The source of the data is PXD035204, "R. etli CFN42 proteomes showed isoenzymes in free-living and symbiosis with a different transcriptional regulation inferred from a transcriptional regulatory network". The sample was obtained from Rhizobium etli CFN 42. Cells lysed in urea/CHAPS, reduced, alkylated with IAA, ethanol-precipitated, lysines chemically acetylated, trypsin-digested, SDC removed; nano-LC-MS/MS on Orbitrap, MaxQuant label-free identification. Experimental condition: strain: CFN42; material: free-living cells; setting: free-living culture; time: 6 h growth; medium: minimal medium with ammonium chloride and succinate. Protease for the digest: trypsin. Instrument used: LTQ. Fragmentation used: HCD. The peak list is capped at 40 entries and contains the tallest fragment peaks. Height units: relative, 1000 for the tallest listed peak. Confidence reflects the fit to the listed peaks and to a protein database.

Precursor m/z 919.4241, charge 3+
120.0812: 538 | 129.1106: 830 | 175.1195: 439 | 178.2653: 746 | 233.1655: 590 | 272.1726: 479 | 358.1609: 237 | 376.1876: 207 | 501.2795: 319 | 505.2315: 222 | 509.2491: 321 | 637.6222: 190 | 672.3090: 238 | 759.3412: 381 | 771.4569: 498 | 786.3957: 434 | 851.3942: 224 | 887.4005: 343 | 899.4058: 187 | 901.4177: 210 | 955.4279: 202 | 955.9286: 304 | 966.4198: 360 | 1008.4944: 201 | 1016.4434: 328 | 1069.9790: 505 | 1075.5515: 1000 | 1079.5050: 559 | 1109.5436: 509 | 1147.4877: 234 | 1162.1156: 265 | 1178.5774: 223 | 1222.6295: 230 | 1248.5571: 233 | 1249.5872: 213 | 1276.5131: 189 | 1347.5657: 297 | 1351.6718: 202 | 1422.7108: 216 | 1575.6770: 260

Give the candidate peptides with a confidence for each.
FLDELPETHVEVAEMEQSYGGYGR
How sure: very strong
Next best: none found

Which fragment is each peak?
Imm-F 120.0812
y_1 175.1195
a_2 233.1655
int. LDE 358.1609
b_3 376.1876
b_4 505.2315
y_5 509.2491
y_6 672.3090
y_7 759.3412
y_8 887.4005
y_9 1016.4434
y_19++ 1069.9790
y_10 1147.4877
y_22++ 1248.5571
y_12 1347.5657
y_14 1575.6770